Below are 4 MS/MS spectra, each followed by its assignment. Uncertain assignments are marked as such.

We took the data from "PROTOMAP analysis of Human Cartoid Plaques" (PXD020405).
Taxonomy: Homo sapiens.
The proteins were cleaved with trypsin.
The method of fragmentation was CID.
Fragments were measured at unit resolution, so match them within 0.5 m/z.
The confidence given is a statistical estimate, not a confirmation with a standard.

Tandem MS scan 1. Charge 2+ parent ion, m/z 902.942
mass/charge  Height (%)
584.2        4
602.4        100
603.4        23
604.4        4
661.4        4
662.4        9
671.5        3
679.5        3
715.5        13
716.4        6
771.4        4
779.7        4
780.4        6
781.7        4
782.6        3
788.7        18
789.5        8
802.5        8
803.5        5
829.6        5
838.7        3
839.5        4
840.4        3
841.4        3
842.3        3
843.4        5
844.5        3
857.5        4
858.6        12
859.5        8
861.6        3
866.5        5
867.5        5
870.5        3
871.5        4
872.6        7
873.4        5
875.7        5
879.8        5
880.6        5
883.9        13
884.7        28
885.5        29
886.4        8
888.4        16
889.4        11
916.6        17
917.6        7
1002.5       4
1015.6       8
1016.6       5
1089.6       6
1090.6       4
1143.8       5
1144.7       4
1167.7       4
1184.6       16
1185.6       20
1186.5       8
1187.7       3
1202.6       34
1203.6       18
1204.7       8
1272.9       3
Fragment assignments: 788.7 is y7, 1143.8 is y10, 662.4 is b6, 888.4 is b8, 870.5 is b8-H2O, 871.5 is b8-NH3, 789.5 is y7 13C, 889.4 is b8 13C, 1144.7 is y10 13C
Matches:
1. NAMGC(+57.02)QILENRNGSLK, 30%
2. HC(+57.02)EC(+71.04)TWDSKLILTK, 10%
Precursor neutral mass: 1803.869 Da

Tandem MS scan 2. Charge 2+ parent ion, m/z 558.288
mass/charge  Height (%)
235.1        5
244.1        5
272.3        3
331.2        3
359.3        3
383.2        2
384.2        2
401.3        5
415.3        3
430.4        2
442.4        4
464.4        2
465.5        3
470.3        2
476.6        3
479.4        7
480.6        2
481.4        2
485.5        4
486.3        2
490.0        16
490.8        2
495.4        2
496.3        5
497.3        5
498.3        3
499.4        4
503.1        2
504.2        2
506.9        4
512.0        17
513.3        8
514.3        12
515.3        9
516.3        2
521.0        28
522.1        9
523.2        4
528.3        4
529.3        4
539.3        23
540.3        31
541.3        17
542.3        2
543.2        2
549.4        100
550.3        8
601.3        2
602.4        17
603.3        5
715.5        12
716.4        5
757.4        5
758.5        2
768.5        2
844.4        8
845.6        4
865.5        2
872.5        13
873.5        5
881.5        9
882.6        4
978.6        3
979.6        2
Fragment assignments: 359.3 is y4, 515.3 is y5, 602.4 is y6, 715.5 is y7, 272.3 is b3, 401.3 is b4, 514.3 is b5, 601.3 is b6, 757.4 is b7, 872.5 is b8, 521.0 is b10^2, 383.2 is b4-H2O, 496.3 is b5-H2O, 512.0 is b10-H2O^2, 549.4 is precursor-H2O^2, 516.3 is y5 13C, 603.3 is y6 13C, 716.4 is y7 13C, 758.5 is b7 13C, 873.5 is b8 13C
Matches:
1. TGLELSRDPAG, 99%
Modified residues: none
Bonds covered: 7 of 10
Protein match: Phospholipid transfer protein (PLTP, P55058)
Position in protein: 127-137
Precursor neutral mass: 1114.561 Da
Residues whose order the peaks leave open: T1-L3, P9-A10

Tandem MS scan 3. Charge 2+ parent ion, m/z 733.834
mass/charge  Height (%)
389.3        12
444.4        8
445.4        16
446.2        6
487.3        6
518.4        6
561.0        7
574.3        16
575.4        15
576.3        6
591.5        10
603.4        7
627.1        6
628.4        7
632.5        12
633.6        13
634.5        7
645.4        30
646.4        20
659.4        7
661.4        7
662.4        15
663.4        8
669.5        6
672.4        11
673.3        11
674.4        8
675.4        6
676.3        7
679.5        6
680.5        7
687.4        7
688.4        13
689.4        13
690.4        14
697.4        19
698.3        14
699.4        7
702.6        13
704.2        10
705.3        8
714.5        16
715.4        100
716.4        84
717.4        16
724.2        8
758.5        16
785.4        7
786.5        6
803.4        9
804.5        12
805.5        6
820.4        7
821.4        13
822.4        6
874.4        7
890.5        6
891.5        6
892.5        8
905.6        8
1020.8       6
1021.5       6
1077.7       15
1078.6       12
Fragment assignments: 389.3 is y3, 575.4 is y4, 646.4 is y5, 804.5 is y7, 821.4 is b8, 628.4 is y5-H2O, 715.4 is y6-H2O, 803.4 is b8-H2O, 874.4 is b9-H2O, 576.3 is y4 13C, 805.5 is y7 13C, 822.4 is b8 13C
Matches:
1. AEM(+15.99)ADQ(+0.98)ASAWLTR, 85%
Modified residues: oxidation on M3 and deamidation on Q6
Bonds covered: 4 of 12
Protein match: Complement C4-A (C4A, P0C0L4)
Position in protein: 1279-1291
Precursor neutral mass: 1465.653 Da
Residues whose order the peaks leave open: A1-Q6, A7-S8, L11-R13

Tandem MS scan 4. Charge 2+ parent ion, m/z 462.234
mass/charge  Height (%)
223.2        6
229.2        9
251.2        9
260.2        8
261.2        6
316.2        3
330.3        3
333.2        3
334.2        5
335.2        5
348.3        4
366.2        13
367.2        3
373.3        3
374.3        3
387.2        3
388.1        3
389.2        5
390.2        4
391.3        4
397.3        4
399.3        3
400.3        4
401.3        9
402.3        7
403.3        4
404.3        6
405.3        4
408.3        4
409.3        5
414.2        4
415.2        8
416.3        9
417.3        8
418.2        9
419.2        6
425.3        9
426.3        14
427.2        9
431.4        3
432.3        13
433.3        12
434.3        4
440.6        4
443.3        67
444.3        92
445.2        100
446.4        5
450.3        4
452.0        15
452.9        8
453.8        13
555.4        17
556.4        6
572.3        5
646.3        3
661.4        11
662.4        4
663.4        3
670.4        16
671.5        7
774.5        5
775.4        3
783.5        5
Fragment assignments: 404.3 is y3, 661.4 is y5, 260.2 is b2, 389.2 is b3, 646.3 is b5, 452.0 is precursor-H2O^2, 662.4 is y5 13C
Matches:
1. MQEQEKK via the M+3 peak, 20%
2. MQLSGEGAK via the M+3 peak, 5%
Precursor neutral mass: 922.453 Da (M+3 peak)